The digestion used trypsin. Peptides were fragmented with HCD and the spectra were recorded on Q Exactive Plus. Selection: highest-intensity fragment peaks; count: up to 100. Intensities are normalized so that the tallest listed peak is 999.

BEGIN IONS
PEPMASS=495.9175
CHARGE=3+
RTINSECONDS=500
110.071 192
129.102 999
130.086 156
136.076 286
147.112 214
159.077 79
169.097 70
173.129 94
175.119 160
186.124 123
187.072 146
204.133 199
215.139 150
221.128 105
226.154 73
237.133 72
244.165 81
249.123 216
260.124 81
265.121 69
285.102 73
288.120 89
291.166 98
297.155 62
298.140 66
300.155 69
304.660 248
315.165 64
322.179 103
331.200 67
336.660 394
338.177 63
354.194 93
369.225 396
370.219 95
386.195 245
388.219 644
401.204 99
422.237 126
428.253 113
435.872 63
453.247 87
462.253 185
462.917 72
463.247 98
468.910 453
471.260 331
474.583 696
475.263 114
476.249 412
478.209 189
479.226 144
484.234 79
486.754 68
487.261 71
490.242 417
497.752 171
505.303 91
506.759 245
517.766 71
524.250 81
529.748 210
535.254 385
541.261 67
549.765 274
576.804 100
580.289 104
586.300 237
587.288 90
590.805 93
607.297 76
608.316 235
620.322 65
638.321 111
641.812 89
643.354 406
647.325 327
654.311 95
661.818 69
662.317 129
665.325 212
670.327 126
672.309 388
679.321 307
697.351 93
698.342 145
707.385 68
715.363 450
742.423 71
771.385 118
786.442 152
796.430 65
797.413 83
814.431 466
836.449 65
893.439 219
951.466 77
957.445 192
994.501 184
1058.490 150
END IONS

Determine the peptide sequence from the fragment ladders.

The neutral mass of the precursor (m/z 495.9175, 3+) is 1484.731 Da.

y series, C-terminal end first, starting from the mass of water plus a proton (19.018):
y1 147.112: +128.094 = K
y2 204.133: +57.021 = G
y3 291.166: +87.033 = S
y4 388.219: +97.053 = P
y5 535.254: +147.035 = M(+15.99)
y6 672.309: +137.055 = H
y7 771.385: +99.076 = V
y? 957.445: +186.060 = a gap that may be W, or A + D, or E + G (this step gives no order)
y? 1058.490: +101.045 = T
Interval from the last y ion to the full peptide (MH+): 427.25 = an unassigned stretch

In the b series, reading runs from the N-terminus and begins at a proton (1.007):
b2 186.124: +185.117 = a gap that may be G + K (this step gives no order)
b3 315.165: +129.041 = E
b4 428.253: +113.088 = L/I
b? 715.363: +287.110 = a gap that may be T + W (this step gives no order)
b? 814.431: +99.068 = V

Putting the steps together: {185.117}ELT{186.060}VHM(+15.99)PSGK. This is not a full sequence. L is written for L/I.

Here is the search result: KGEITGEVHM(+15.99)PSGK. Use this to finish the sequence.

The gap of 185.117 is KG, calculated 185.116.
The gap of 186.060 is GE, calculated 186.064.
The whole peptide comes to 1484.729 Da, against 1484.731 measured.

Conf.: secure
Peak assignments: 110.071 = imm(H); 129.102 = y1-H2O; 130.086 = y1-NH3; 147.112 = y1; 159.077 = TG internal; 169.097 = b2-NH3; 186.124 = b2; 187.072 = GE internal; 204.133 = y2; 215.139 = IT internal; 237.133 = VH internal; 285.102 = HM(+15.99) internal; 288.120 = TGE internal; 291.166 = y3; 297.155 = b3-H2O; 298.140 = b3-NH3; 300.155 = GEI internal; 304.660 = y6-CH4SO^2; 315.165 = b3; 336.660 = y6^2; 354.194 = y7-CH4SO^2; 386.195 = y7^2; 388.219 = y4; 401.204 = GEIT internal; 428.253 = b4; 474.583 = precursor-CH4SO^3; 476.249 = b9^2; 479.226 = y9^2; 490.242 = precursor-NH3^3; 497.752 = y10-CH4SO^2; 529.748 = y10^2; 535.254 = y5; 541.261 = b10-NH3^2; 549.765 = b10^2; 586.300 = y11^2; 608.316 = y6-CH4SO; 641.812 = b12^2; 647.325 = y13-CH4SO^2; 654.311 = y6-H2O; 670.327 = b13^2; 672.309 = y6; 679.321 = y13^2; 697.351 = b7-H2O; 698.342 = b7-NH3; 707.385 = y7-CH4SO; 715.363 = b7; 771.385 = y7; 796.430 = b8-H2O; 797.413 = b8-NH3; 814.431 = b8; 957.445 = y9; 994.501 = y10-CH4SO; 1058.490 = y10